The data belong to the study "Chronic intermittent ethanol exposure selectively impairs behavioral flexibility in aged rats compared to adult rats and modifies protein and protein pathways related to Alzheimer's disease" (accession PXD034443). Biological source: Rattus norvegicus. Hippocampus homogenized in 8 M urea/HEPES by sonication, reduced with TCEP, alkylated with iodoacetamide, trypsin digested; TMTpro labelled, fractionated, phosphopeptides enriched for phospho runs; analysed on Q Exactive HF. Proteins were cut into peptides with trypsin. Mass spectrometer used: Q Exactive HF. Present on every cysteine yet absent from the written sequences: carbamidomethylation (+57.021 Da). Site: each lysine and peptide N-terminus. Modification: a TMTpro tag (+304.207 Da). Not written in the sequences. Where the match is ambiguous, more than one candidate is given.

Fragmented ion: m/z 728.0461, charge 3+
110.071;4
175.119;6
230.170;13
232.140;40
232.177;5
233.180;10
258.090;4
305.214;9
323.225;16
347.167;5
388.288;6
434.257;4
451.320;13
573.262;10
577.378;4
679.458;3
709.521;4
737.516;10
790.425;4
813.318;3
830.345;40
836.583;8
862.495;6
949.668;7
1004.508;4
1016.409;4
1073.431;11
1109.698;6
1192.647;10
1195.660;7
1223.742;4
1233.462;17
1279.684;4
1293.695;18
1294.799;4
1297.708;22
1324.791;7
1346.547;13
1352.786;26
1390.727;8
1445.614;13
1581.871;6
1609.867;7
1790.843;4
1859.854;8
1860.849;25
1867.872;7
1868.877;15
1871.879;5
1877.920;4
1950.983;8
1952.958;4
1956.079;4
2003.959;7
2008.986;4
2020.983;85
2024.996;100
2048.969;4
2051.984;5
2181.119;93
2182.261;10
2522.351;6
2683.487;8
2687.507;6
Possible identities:
- KVLCGGEPCPEN[Deamidated]GR - 99%
Chemical formula: C79[13C]14H154N22[15N]4O29S2; Mass error: -0.1 ppm; Matched intensity: 32%; Bonds covered: 11 of 13; Protein match: Membrane-associated guanylate kinase, WW and PDZ domain-containing protein 2 (Magi2, O88382); Position in protein: 861-874
Assignments: 830.345 = y7, 232.140 = y2, 1352.786 = b7, 1233.462 = y11, 1346.547 = y12, 1445.614 = y13, 1073.431 = y10, 573.262 = y5, 737.516 = b1, 305.214 = cleaved tag, 836.583 = b2, 1950.983 = b12, 949.668 = b3, 1609.867 = b9, 1324.791 = a7, 175.119 = y1, 1581.871 = a9, 1109.698 = b4, 347.167 = y3, 1223.742 = b6, 1004.508 = b13++, 1016.409 = y9, 709.521 = a1, 813.318 = y7-NH3